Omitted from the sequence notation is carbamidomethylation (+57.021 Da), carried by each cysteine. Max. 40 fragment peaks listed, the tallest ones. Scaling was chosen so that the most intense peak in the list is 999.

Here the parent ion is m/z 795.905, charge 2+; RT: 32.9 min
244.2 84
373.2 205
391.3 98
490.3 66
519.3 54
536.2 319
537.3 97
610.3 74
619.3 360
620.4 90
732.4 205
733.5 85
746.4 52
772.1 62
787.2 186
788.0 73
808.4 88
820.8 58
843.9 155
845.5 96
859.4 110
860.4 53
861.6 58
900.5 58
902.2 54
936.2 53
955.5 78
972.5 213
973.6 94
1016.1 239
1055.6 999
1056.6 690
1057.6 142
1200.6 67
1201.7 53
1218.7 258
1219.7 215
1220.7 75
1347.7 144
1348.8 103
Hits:
1. NEEYPLLIEVSER | near certain, 99%
Modified residues: none
Calculated mass: 1589.7937 Da
Stretches of unproven order: N1-E2, P5-L6, S11-R13
Ions assigned:
244.2 84 b2
373.2 205 b3
391.3 98 y3
490.3 66 y4
519.3 54 b4-17
536.2 319 b4
537.3 97 b4 M+1
610.3 74 unknown
619.3 360 y5
620.4 90 y5 M+1
732.4 205 y6
733.5 85 y6 M+1
746.4 52 b6
772.1 62 unknown
787.2 186 parent-18^2+
788.0 73 unknown
808.4 88 unknown
820.8 58 unknown
843.9 155 unknown
845.5 96 y7
859.4 110 b7
860.4 53 b7 M+1
861.6 58 unknown
900.5 58 unknown
902.2 54 unknown
936.2 53 unknown
955.5 78 b8-17
972.5 213 b8
973.6 94 b8 M+1
1016.1 239 unknown
1055.6 999 y9
1056.6 690 y9 M+1
1057.6 142 unknown
1200.6 67 b10
1201.7 53 unknown
1218.7 258 y10
1219.7 215 y10 M+1
1220.7 75 unknown
1347.7 144 y11
1348.8 103 y11 M+1

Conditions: The material is from Eubacterium limosum. Sample conditions: strain: ATCC 8486; material: cells; medium: defined medium with 50 mM proline betaine; treatment: growth substrate proline betaine. Digested with trypsin. Acquisition instrument: Orbitrap Fusion. Fragment m/z values are accurate only to about 0.5.